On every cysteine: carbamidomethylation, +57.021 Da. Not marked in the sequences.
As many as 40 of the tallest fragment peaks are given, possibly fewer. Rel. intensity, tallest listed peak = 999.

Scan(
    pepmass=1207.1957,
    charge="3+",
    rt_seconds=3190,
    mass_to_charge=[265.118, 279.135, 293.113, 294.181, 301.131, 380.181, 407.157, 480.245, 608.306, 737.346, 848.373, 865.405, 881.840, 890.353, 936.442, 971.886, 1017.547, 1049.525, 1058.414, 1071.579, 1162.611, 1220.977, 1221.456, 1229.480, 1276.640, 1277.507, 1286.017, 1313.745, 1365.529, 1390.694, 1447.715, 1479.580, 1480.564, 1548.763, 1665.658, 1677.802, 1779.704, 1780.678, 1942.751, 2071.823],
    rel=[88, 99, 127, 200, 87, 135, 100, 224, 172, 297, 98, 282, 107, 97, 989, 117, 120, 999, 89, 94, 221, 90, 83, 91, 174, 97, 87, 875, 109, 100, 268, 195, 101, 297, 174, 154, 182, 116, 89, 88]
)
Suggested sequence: YENEGVNHDGSYNWNYETGNNIIAQEQGEFK 0.99
Mods: none
Elemental formula: C157H219N43O57
Precursor mass error: +2.6 ppm
Order taken from the database: Y1-E2, E4-D9, G10-Y12, G28-E29, F30-K31
Explained peaks: 265.118 = a2 | 293.113 = b2 | 294.181 = y2 | 301.131 = NW internal | 407.157 = b3 | 480.245 = y4 | 608.306 = y5 | 737.346 = y6 | 848.373 = y7-NH3 | 865.405 = y7 | 881.840 = b15-NH3^2+ | 890.353 = b15^2+ | 936.442 = y8 | 971.886 = b16^2+ | 1049.525 = y9 | 1058.414 = b9 | 1162.611 = y10 | 1220.977 = b21-NH3^2+ | 1229.480 = b21^2+ | 1276.640 = y11 | 1277.507 = b22-NH3^2+ | 1286.017 = b22^2+ | 1365.529 = b12 | 1390.694 = y12 | 1447.715 = y13 | 1479.580 = b13 | 1548.763 = y14 | 1665.658 = b14 | 1677.802 = y15 | 1779.704 = b15 | 1942.751 = b16 | 2071.823 = b17

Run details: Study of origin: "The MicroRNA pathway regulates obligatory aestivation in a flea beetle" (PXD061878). Sampled organism(s): Psylliodes chrysocephalus. The sample: material: whole body, adult females (pool of 4). The digesting enzyme was trypsin. These are HCD spectra acquired on Q Exactive.